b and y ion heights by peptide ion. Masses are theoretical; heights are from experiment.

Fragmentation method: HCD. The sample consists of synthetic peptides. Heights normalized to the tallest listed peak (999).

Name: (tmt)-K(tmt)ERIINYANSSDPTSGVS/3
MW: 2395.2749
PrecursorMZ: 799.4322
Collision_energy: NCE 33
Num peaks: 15
205.118 30 y2
349.172 10 y4
547.272 40 y6
549.874 10 b5++
606.895 30 b6++
688.427 30 b7++
723.945 70 b8++
780.967 110 b9++
824.483 70 b10++
867.999 80 b11++
925.512 999 b12++
974.039 10 b13++
1024.562 50 b14++
1068.078 30 b15++
1096.589 120 b16++

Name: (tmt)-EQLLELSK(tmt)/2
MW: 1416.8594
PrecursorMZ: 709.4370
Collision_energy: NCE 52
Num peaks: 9
359.213 999 b1
376.276 110 y1
463.308 150 y2
487.271 919 b2
576.392 50 y3
600.355 270 b3
705.434 20 y4
713.440 100 b4
842.482 50 b5

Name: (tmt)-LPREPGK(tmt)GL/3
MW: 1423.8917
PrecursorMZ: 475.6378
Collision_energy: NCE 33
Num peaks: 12
132.102 40 y1
189.123 100 y2
298.708 490 b3++
343.254 639 b1
350.731 829 y5++
363.229 739 b4++
541.830 769 y8++
546.381 140 y3
596.408 30 b3
603.403 350 y4
700.456 999 y5
829.498 90 y6

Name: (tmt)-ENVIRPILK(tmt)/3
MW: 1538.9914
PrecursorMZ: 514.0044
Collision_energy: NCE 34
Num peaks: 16
350.252 110 y4++
359.213 70 b1
376.276 120 y1
421.258 999 b5++
428.303 30 y5++
473.256 120 b2
484.845 40 y6++
489.360 230 y2
526.327 30 b7++
534.379 30 y7++
572.324 250 b3
582.869 50 b8++
591.400 110 y8++
602.444 40 y3
685.408 70 b4
699.497 350 y4

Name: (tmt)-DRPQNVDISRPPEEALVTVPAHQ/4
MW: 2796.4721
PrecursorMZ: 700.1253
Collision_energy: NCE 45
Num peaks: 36
147.076 440 y1
251.153 100 b2++
284.135 899 y2
299.679 20 b3++
345.197 200 b1
355.172 90 y3
363.708 40 b4++
420.730 120 b5++
452.225 250 y4
470.264 20 b6++
501.298 230 b2
527.778 999 b7++
551.294 30 y5
578.643 180 b13+++
584.320 120 b8++
598.351 70 b3
621.657 819 b14+++
627.836 80 b9++
645.336 599 b15+++
683.031 719 b16+++
705.886 150 b10++
716.053 170 b17+++
726.410 60 b4
749.736 50 b18+++
867.460 150 b13++
931.982 599 b14++
939.521 40 b6
967.500 549 b15++
1024.042 410 b16++
1036.542 70 y19++
1054.548 460 b7
1073.576 140 b17++
1124.100 60 b18++
1167.632 60 b8
1254.664 40 b9
1410.765 40 b10

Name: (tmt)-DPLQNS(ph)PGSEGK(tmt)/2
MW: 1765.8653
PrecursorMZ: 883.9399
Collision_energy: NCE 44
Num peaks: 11
345.197 999 b1
376.276 200 y1
433.297 290 y2
442.250 220 b2
555.334 140 b3
562.340 80 y3
649.372 90 y4
683.393 100 b4
706.393 60 y5
797.435 60 b5
803.446 280 y6

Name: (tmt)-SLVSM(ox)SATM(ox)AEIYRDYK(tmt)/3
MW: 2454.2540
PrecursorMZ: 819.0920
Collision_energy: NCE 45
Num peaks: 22
317.202 999 b1
376.276 529 y1
405.737 20 y4++
430.286 909 b2
487.269 30 y5++
529.355 599 b3
539.339 629 y2
543.811 130 y6++
608.332 40 y7++
616.387 410 b4
643.851 100 y8++
654.366 290 y3
763.422 40 b5
803.411 30 y11++
810.467 30 y4
850.454 40 b6
973.530 60 y5
1022.539 30 b8
1086.615 100 y6
1215.657 60 y7
1286.694 80 y8
1645.802 30 b13

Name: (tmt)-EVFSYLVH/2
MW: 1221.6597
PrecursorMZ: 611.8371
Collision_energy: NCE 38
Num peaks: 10
156.077 999 y1
255.145 410 y2
359.213 130 b1
368.229 10 y3
458.281 120 b2
605.350 130 b3
692.382 350 b4
855.445 410 b5
968.529 330 b6
1067.597 50 b7

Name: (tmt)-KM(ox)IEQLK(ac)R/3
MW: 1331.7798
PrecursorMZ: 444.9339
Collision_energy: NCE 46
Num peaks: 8
175.119 999 y1
345.224 300 y2
358.265 30 b1
458.309 280 y3
505.301 669 b2
586.367 410 y4
715.410 240 y5
828.494 80 y6

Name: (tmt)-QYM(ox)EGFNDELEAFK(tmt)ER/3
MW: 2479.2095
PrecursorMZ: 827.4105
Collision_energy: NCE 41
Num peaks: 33
120.081 470 F immonium
175.119 519 y1
304.162 70 y2
331.213 30 y3++
358.229 999 b1
404.748 40 y4++
440.266 280 y5++
504.787 60 y6++
521.292 490 b2
561.329 220 y7++
625.851 340 y8++
661.419 80 y3
668.328 100 b3
683.364 50 y9++
740.386 50 y10++
797.370 50 b4
808.488 120 y4
813.920 50 y11++
842.431 100 y12++
854.392 110 b5
879.525 270 y5
906.952 40 y13++
1001.460 40 b6
1008.568 210 y6
1089.035 10 b14++
1121.652 140 y7
1230.530 10 b8
1250.694 110 y8
1359.572 10 b9
1365.721 70 y9
1479.764 80 y10
1626.833 20 y11
1683.854 40 y12

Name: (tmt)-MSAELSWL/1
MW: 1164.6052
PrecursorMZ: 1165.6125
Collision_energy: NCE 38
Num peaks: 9
318.181 20 y2
361.211 280 b1
448.243 360 b2
518.297 10 y4
519.280 340 b3
647.340 20 y5
648.322 999 b4
761.406 280 b5
848.439 200 b6

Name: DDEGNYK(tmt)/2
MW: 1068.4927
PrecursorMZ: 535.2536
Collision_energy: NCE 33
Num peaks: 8
231.061 450 b2
360.104 110 b3
376.276 999 y1
417.125 40 b4
539.339 719 y2
653.382 250 y3
710.403 599 y4
839.446 70 y5

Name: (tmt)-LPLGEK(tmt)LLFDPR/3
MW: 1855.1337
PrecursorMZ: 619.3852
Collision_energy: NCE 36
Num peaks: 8
175.119 120 y1
272.172 999 y2
343.254 180 b1
548.860 20 b6++
605.402 30 b7++
661.944 30 b8++
735.478 20 b9++
792.992 470 b10++